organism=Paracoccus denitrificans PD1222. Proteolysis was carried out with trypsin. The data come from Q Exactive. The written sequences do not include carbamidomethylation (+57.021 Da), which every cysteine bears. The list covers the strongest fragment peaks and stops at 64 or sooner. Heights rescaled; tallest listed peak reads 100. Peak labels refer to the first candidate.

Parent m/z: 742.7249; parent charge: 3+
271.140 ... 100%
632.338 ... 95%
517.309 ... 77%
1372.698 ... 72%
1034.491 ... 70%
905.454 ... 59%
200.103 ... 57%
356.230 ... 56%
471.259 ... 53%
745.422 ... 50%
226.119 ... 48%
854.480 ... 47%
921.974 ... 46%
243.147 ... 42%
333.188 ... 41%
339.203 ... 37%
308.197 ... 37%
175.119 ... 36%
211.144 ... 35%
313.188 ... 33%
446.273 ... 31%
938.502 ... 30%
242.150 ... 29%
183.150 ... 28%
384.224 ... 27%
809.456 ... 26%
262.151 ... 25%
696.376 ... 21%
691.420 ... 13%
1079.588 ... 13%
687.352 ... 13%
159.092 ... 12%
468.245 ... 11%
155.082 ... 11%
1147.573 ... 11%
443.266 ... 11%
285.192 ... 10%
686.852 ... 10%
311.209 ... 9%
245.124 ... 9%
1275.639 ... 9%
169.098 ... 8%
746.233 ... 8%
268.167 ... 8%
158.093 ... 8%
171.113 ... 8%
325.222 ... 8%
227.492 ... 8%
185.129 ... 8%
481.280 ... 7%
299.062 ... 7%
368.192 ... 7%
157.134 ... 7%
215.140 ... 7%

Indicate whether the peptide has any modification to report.
No reportable modification.

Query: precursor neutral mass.
Result 2225.153 Da; calc: (m/z − 1.00728) × 3.

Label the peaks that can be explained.
y1 +R 175.119
y2 +S 262.151
y3 +A 333.188
y4 +L 446.273
y5 +A 517.309
y6 +D 632.338
y7 +L 745.422
y8 +C 905.454
y9 +E 1034.491
y10 +L 1147.573
y12 +GA 1275.639
y13 +P 1372.698
y13(2+) 686.852
y17(2+) 921.974
b3 +AAG 200.103
b4 +A 271.140
b5 +L 384.224
b6 +P 481.280
b8 +PL 691.420
b9 +Y 854.480
b12 +PGA 1079.588
y1-NH3 158.093
y2-NH3 245.124
a4 243.147
a5 356.230
int. PG 155.082
int. AL-CO 157.134
int. LP-CO 183.150
int. AL 185.129
int. LP 211.144
int. PGA 226.119
int. GAL 242.150
int. LPP 308.197
int. AGAL 313.188
int. GALP 339.203
int. PGALE 468.245
int. PPLY 471.259
y13(2+)+i 687.352

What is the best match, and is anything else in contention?
AAGALPPLYPGALECLDALASR
Probability: 99%

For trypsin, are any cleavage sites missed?
The peptide contains none.

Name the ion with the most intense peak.
The ion at m/z 271.140 is b4, corresponding to the first 4 residues (AAGA), charge 1+.

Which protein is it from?
HAD-superfamily hydrolase, subfamily IA, variant 3 (Pden_0791, A1B059), residues 80 to 101.